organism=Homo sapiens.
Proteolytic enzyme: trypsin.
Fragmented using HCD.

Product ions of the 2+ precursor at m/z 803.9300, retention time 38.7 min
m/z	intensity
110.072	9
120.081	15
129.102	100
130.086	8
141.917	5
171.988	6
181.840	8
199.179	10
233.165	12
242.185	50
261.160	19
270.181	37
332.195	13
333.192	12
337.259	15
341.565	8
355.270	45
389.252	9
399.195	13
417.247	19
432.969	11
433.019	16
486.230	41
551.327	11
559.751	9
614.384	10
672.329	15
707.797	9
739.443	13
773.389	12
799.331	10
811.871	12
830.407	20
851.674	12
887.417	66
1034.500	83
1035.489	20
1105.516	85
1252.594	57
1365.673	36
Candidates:
1) LKLFAFGGTSVSHDK: secure
Modifications: none
Error: -3.8 ppm
Protein match: Ectoderm-neural cortex protein 1 (ENC1, O14682)
Species: Homo sapiens
Interpreted peaks: 399.195 is y3 | 486.230 is y4 | 672.329 is y6 | 773.389 is y7 | 830.407 is y8 | 887.417 is y9 | 1034.500 is y10 | 1105.516 is y11 | 1252.594 is y12 | 1365.673 is y13 | 242.185 is b2 | 355.270 is b3 | 129.102 is y1-H2O | 130.086 is y1-NH3 | 337.259 is b3-H2O | 233.165 is int LF-CO | 261.160 is int LF | 332.195 is int LFA | 389.252 is int KLF | 110.072 is immonium H | 120.081 is immonium F